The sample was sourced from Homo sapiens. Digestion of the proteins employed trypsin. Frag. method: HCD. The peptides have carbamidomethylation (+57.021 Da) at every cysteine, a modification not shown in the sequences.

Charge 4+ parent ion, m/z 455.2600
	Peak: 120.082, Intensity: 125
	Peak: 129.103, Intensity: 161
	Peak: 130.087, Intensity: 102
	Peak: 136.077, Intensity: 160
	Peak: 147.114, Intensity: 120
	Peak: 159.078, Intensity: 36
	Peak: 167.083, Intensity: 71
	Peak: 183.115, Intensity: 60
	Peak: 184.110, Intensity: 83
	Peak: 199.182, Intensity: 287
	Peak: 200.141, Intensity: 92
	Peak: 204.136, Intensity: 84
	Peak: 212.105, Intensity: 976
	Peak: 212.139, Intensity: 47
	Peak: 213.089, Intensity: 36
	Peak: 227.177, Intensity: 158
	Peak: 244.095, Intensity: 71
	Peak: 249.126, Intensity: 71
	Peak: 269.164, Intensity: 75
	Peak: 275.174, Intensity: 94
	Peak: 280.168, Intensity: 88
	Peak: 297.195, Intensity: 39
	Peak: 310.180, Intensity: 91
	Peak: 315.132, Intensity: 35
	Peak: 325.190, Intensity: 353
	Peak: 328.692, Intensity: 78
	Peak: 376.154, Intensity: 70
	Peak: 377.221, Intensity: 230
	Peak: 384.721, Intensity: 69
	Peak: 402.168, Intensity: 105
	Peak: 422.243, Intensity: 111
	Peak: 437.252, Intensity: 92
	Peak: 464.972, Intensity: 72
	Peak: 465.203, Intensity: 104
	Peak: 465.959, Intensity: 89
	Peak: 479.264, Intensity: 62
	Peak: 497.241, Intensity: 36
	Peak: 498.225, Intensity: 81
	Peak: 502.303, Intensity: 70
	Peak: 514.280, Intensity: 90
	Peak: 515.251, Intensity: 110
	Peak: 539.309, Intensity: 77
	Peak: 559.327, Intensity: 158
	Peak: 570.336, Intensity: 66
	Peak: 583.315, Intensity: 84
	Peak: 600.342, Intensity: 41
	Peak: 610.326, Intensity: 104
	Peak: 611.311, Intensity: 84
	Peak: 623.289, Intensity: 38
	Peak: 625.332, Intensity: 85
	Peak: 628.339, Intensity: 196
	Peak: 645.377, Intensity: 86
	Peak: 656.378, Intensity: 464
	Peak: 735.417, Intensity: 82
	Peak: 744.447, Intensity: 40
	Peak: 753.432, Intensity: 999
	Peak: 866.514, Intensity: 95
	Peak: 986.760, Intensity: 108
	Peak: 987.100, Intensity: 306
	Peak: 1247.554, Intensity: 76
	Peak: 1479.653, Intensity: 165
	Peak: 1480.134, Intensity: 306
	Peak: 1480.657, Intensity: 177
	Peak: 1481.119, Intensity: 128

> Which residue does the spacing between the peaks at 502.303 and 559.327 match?
The spacing of 57.024 matches glycine (G), whose residue mass is 57.021.

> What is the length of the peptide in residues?
A total of 19 residues.

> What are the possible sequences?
{"ILSAENIPNLPPGGGLAGK": "firm, 99%"}

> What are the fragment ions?
147.114 (y1), 204.136 (y2), 275.174 (y3), 502.303 (y6), 559.327 (y7), 280.168 (y7^2), 656.378 (y8), 328.692 (y8^2), 753.432 (y9), 377.221 (y9^2), 866.514 (y10), 539.309 (y12^2), 227.177 (b2), 628.339 (b6), 129.103 (y1-18), 130.087 (y1-17), 610.326 (b6-18), 611.311 (b6-17), 199.182 (a2), 600.342 (a6), 212.105 (internal PGG), 315.132 (internal AEN), 325.190 (internal NIP), 402.168 (internal SAEN), 422.243 (internal PNLP), 479.264 (internal PPGGGL)

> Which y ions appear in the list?
y1, y2, y3, y6, y7, y8, y9, y10 and y12.